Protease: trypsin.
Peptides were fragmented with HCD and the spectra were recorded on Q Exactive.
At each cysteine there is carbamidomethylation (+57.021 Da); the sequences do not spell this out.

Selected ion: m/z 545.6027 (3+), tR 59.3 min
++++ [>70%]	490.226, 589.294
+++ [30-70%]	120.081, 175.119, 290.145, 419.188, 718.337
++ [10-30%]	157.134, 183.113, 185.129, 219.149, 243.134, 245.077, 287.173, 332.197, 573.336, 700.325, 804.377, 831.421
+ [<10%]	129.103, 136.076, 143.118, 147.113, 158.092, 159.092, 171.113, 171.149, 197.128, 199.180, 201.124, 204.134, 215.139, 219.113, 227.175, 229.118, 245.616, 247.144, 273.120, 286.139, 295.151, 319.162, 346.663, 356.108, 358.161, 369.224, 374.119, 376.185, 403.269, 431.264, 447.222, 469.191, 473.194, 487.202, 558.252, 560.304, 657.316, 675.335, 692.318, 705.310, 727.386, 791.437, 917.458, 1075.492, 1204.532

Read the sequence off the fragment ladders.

The precursor m/z of 545.6027 at charge 3+ translates to a neutral mass of 1633.786 Da.

y ladder, starting at 19.018 for water plus a proton, read from the C-terminus:
y1 175.119: +156.101 = R
y2 290.145: +115.026 = D
y3 419.188: +129.043 = E
y4 490.226: +71.038 = A
y5 589.294: +99.068 = V
y6 718.337: +129.043 = E
y7 831.421: +113.084 = L/I
y9 1075.492: +244.071 = a gap (could be D + E, or M(+15.99) + P, in either order)
y10 1204.532: +129.040 = E
Last y -> MH+ (whole peptide): 430.26 = an unread stretch

b series, reading in from the N-terminus, initial value a proton (1.007):
b2 185.129: +184.122 = a gap (could be A + L/I, in either order)
b3 332.197: +147.068 = F
b4 431.264: +99.067 = V
b5 560.304: +129.040 = E
b6 675.335: +115.031 = D
b7 804.377: +129.042 = E
b8 917.458: +113.081 = L/I

Result: <184.122>FVEDELEVAEDR, incomplete where a mass is shown. I and L are not distinguished.

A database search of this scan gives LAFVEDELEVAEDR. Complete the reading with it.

- LA: calculated 184.121, observed 184.122
The whole peptide comes to 1633.784 Da, against 1633.786 measured.

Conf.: 99%
Annotation: y1 at 175.119, y2 at 290.145, y3 at 419.188, y4 at 490.226, y4++ at 245.616, y5 at 589.294, y5++ at 295.151, y6 at 718.337, y7 at 831.421, y9 at 1075.492, y10 at 1204.532, b2 at 185.129, b3 at 332.197, b4 at 431.264, b5 at 560.304, b6 at 675.335, b7 at 804.377, b8 at 917.458, y1-NH3 at 158.092, y2-NH3 at 273.120, y6-H2O at 700.325, a2 at 157.134, a4 at 403.269, internal VA-CO at 143.118, internal VA at 171.113, internal VE-CO at 201.124, internal EL-CO at 215.139, internal AF at 219.113, internal FV-CO at 219.149, internal VE at 229.118, internal EL at 243.134, internal ED at 245.077, internal FV at 247.144, internal EDE-H2O at 356.108, internal DEL at 358.161, internal EDE at 374.119, internal FVE at 376.185, internal AFVE at 447.222, internal EDEL at 487.202, imm. F at 120.081